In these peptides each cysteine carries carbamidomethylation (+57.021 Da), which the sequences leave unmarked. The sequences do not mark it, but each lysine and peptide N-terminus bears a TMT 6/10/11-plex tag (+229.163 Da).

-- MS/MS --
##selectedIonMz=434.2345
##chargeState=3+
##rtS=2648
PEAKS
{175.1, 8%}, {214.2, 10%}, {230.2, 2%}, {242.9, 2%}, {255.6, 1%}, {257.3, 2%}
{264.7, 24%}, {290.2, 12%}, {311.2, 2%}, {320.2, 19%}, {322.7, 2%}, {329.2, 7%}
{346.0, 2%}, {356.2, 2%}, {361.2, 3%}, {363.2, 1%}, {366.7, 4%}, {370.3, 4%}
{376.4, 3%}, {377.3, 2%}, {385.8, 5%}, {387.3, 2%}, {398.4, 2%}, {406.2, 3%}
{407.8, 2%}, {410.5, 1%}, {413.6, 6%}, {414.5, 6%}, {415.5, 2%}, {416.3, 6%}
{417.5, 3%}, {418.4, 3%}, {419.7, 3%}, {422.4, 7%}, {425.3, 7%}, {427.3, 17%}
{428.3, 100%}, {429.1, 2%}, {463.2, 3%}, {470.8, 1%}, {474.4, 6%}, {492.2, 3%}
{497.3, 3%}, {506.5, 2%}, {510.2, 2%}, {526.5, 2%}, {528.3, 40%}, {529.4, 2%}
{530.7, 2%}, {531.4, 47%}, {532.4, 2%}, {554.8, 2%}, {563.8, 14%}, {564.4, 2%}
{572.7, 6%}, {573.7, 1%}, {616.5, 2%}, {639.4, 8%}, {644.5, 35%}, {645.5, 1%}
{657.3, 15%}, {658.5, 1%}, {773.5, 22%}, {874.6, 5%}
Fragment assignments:
  175.1 y1 +R
  290.2 y2 +D
  427.3 y3 +H
  528.3 y4 +T
  264.7 y4(2+)
  657.3 y5 +E
  329.2 y5(2+)
  385.8 y6(2+) +L
  361.2 b1 +M
  474.4 b2 +L
  531.4 b3 +G
  644.5 b4 +L
  773.5 b5 +E
  874.6 b6 +T
  563.8 b8(2+) +HD
  639.4 y5-H2O
  320.2 y5-H2O(2+)
  497.3 b7-H2O(2+)
  214.2 y3(2+) or y5-H2O(3+)
  428.3 p-H2O(3+)
  529.4 y4 M+1
  532.4 b3 M+1
  645.5 b4 M+1
  658.5 y5 M+1
ID: MLGLETHDR, secure
Modified residues: only the fixed ones
Calculated mass: 1299.6808 Da
Precursor error: +0.7 ppm
Explained intensity: 78%
Cleavages seen: 8 of 8
Source protein: COP9 signalosome complex subunit 5 (COPS5, Q92905)
Residues whose order the peaks leave open: none

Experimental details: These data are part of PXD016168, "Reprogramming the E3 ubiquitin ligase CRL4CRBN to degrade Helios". Sample species: Homo sapiens. Recorded for this sample: run type: fraction series; strain: Jurkat; material: cells; health: T-cell acute lymphoblastic leukemia cell line; time: 4 hours; tmt channels: vehicle (DMSO) x3, ALV1 1 µM, ALV2 1 µM; fraction: 20. The sample was digested using trypsin. Recorded with CID fragmentation (instrument: Orbitrap Fusion Lumos). The fragment scans are low resolution (about ±0.5 m/z).